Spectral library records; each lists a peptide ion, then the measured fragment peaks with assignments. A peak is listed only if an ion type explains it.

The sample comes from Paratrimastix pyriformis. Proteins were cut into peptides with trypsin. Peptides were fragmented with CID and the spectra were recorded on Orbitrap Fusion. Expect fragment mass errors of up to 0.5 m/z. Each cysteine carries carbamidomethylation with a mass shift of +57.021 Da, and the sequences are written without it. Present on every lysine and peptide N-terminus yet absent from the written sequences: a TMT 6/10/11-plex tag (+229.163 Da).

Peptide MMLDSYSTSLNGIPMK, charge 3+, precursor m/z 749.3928
  302.89|6 (y3++)
  376.31|2 (y1)
  507.31|1 (y2)
  604.33|99 (y3)
  605.48|41 (y3 isotope)
  614.45|3 (b9-H2O++)
  671.12|12 (b10-H2O++)
  680.02|3 (b10++)
  717.48|1 (y4)
  736.92|3 (b11++)
  765.66|54 (b12++)
  774.56|5 (y5)
  813.13|13 (b13-H2O++ or y13-NH3++)
  822.29|100 (b13++)
  888.50|2 (y6)
  970.48|6 (b6)
  971.61|4 (b6 isotope)
  1057.48|2 (b7)
  1158.58|2 (b8)
  1159.58|2 (b8 isotope)
  1245.64|1 (b9)
Est. probability: 99%

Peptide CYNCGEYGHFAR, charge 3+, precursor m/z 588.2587
  265.66|22 (y4++)
  294.34|18 (y5++)
  334.16|21 (b3++)
  375.92|77 (y6++)
  390.23|23 (b1)
  393.24|48 (y3)
  431.39|19 (y7-H2O++)
  468.91|18 (y8++)
  530.29|48 (y4)
  539.97|25 (y9-H2O++)
  548.89|28 (y9++)
  570.32|27 (y5-NH3)
  579.91|29 (b7-H2O++)
  582.59|93 (precursor-H2O+++)
  667.24|59 (b3)
  685.99|49 (b9++)
  750.34|100 (y6)
  751.32|50 (y6 isotope)
  759.60|25 (b10++)
  795.08|23 (b11++)
  827.34|26 (b4)
  828.42|18 (b4 isotope)
  884.30|23 (b5)
  936.42|23 (y8)
  1013.39|59 (b6)
Est. probability: 99%

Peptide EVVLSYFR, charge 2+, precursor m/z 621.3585
  305.24|17 (y2-NH3)
  331.20|23 (a1)
  359.24|77 (b1)
  430.25|14 (a2)
  458.17|60 (b2)
  468.18|19 (y3-NH3)
  485.30|14 (y3)
  557.25|73 (b3)
  572.27|31 (y4)
  612.32|86 (precursor-H2O++)
  670.47|66 (b4)
  685.34|40 (y5)
  739.49|40 (b5-H2O)
  757.40|84 (b5)
  784.35|63 (y6)
  883.48|100 (y7)
  902.55|68 (b6-H2O)
  920.61|58 (b6)
  1067.67|70 (b7)
Est. probability: 99%